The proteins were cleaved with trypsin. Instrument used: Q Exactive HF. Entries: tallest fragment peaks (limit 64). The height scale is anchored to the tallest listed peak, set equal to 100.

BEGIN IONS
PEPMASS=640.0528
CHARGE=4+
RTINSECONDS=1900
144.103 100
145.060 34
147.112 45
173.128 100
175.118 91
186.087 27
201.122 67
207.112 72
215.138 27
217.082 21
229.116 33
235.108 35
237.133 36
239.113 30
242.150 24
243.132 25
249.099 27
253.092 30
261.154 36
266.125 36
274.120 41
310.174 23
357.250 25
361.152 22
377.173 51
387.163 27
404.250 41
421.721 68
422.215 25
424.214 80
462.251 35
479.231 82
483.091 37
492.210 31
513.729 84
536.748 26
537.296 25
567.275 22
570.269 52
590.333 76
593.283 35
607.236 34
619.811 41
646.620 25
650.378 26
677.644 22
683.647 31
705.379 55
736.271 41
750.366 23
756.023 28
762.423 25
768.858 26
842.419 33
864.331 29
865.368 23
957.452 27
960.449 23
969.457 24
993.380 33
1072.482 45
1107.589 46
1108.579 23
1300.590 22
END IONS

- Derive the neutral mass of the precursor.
  Neutral mass = 4 × (m/z − 1.00728) = 2556.182 Da.

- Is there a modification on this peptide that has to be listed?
  Yes, it is modified: deamidation on N14.

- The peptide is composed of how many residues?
  21 residues.

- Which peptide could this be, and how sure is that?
  GSFSIQHTYHVDIN(deam)DHDWTRK
Posterior probability: 0.99

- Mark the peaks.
  145.060 (b2); 147.112 (y1); 274.120 (b3-18); 361.152 (b4-18); 421.721 (y6(2+)); 479.231 (y7(2+)); 536.748 (y8(2+)); 567.275 (y13(3+)); 590.333 (y4); 593.283 (y9(2+)); 705.379 (y5); 756.023 (y18(3+)); 768.858 (y12(2+)); 842.419 (y6); 957.452 (y7); 960.449 (y15-18(2+)); 969.457 (y15(2+)); 1072.482 (y8); 1300.590 (y10)

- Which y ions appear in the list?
  y1, y4, y5, y6, y7, y8, y9, y10, y12, y13, y15 and y18.